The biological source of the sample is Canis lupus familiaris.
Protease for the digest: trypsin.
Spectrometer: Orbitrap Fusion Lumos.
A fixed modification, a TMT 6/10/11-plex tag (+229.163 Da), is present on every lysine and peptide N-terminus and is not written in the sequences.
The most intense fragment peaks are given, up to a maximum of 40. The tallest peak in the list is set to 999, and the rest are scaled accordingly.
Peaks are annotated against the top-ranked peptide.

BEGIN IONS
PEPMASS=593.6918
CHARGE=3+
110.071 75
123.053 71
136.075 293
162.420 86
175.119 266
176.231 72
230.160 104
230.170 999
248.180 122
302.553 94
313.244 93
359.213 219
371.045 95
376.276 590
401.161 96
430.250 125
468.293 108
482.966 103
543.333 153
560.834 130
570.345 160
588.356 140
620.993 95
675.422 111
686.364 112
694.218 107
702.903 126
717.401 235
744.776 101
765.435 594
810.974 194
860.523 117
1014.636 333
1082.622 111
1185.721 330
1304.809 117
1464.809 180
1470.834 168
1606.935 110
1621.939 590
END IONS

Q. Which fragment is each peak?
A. 230.17 (intact tag); 765.44 (y4); 376.28 (y1); 1014.64 (b5); 136.08 (imm Y); 359.21 (b1); 543.33 (b3); 430.25 (b2)

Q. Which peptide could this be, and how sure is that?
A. EAINKPYEK, firm, 98%

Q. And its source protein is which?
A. Krev interaction trapped protein 1 (A0A8C0RIR7), residues 426 to 434; it is shared, with other genes numbering 4.

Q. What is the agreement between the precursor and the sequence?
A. From the calculated m/z, 593.6922, an error of -0.6 ppm follows.

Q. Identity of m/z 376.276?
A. The identity of the m/z 376.276 peak is y1: the last residue (K), charge 1+.

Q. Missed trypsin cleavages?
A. Zero.